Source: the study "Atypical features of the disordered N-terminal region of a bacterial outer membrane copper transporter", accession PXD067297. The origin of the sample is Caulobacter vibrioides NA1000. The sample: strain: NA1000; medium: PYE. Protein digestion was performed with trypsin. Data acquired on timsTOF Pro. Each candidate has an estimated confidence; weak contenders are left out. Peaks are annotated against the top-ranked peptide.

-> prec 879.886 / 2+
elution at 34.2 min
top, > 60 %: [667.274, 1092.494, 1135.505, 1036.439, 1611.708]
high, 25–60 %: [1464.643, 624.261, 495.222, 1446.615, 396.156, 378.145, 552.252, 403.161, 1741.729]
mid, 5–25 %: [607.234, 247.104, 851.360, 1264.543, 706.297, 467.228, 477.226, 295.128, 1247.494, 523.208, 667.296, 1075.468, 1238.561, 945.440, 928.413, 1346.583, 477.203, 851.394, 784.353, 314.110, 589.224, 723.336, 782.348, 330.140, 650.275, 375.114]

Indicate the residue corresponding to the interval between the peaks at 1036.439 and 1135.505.
The peaks are 99.066 apart, matching valine (V) with residue mass 99.068.

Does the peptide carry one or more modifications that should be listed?
No reportable modification.

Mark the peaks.
295.128: y2 | 523.208: y4 | 624.261: y5 | 723.336: y6 | 851.394: y7 | 1092.494: y10 | 1264.543: y12 | 396.156: b3 | 495.222: b4 | 552.252: b5 | 667.274: b6 | 851.360: b8 | 1036.439: b10 | 1135.505: b11 | 1464.643: b14 | 1611.708: b15 | 607.234: y5-NH3 | 706.297: y6-NH3 | 1075.468: y10-NH3 | 1346.583: y13-NH3 | 247.104: b2-H2O | 378.145: b3-H2O | 1446.615: b14-H2O | 330.140: internal TNN | 403.161: internal MVGD

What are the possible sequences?
YTMVGDPSGQVTNNFE
Certainty: 99%

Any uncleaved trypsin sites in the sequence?
It has none.

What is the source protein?
Alkyl hydroperoxide reductase C (CCNA_03012, A0A0H3CDP2), residues 94 to 109.

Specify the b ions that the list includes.
b3, b4, b5, b6, b8, b10, b11, b14 and b15.

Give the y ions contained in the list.
y2, y4, y5, y6, y7, y10 and y12.